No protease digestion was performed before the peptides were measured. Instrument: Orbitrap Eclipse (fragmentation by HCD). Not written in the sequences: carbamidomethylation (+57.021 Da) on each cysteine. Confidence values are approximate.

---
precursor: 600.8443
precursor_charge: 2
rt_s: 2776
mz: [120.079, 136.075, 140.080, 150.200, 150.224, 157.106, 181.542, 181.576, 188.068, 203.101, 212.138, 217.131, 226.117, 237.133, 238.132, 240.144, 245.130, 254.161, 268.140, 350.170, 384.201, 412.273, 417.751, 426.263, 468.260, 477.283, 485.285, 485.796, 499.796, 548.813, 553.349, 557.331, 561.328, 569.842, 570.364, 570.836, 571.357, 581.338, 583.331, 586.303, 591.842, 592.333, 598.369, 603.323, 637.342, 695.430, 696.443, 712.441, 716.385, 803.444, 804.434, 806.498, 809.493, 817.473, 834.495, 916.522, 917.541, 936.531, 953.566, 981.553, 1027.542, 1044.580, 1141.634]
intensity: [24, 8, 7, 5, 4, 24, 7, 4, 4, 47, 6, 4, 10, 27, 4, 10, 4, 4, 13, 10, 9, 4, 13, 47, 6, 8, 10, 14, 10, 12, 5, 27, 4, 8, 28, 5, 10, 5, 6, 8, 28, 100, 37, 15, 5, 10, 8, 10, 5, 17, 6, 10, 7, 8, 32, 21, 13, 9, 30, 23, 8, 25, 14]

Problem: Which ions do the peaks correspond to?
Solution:
ion	m/z
parent-NH3++	592.333
b7++	426.263
y2+	203.101
b5+	598.369
b7-NH3+	834.495
parent-H2O++	591.842
y9+	1044.580
immonium F	120.079
b8-NH3+	981.553
y8+	916.522
y7+	803.444
y5+	603.323
b7-NH3++	417.751
b2-NH3+	268.140
b4+	485.285
y3+	350.170
b8++	499.796
y5-NH3+	586.303
y9-NH3+	1027.542
b4-NH3+	468.260
b5-NH3+	581.338
internal-FP	245.130
internal-PR	254.161
internal-FP-CO	217.131

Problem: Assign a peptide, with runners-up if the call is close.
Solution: RQLSLPRFPS
Confidence in the match: firm, 99%

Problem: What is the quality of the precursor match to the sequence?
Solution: The m/z should be 600.8460 in theory, so the error is -2.9 ppm.

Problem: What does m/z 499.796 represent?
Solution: For m/z 499.796, the assignment is b8++: the first 8 residues (RQLSLPRF), charge 2+.

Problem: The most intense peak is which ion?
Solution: For m/z 592.333, the assignment is parent-NH3++: the whole peptide after loss of ammonia.

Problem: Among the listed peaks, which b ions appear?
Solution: b4, b5, b7 and b8.